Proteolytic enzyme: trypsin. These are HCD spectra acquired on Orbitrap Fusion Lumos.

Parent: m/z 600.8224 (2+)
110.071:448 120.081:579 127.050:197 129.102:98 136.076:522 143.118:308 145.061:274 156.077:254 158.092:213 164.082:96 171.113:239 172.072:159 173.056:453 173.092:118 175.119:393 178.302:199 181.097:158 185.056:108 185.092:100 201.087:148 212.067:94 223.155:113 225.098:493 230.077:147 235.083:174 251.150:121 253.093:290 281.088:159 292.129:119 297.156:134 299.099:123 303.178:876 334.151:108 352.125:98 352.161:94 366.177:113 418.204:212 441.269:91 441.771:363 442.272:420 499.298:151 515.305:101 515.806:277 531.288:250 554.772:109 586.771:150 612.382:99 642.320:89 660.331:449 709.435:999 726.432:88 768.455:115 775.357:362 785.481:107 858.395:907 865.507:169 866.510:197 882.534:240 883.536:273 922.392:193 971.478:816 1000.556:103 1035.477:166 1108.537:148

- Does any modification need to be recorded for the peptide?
  No, none.

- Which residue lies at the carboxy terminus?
  That is arginine (R).

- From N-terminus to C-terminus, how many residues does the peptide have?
  The peptide has 11 residues.

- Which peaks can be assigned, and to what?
  136.08,imm Y
158.09,y1-NH3
173.09,a2
175.12,y1
201.09,b2
442.27,y4
499.30,y5
612.38,y6
709.44,y7
1000.56,y9

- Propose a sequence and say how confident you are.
  AEYQPLGGPIR 0.99

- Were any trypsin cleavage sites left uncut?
  None present.

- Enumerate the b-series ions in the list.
  b2.

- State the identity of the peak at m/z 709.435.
  Assignment for m/z 709.435: y7, i.e. the last 7 residues (PLGGPIR), charge 1+.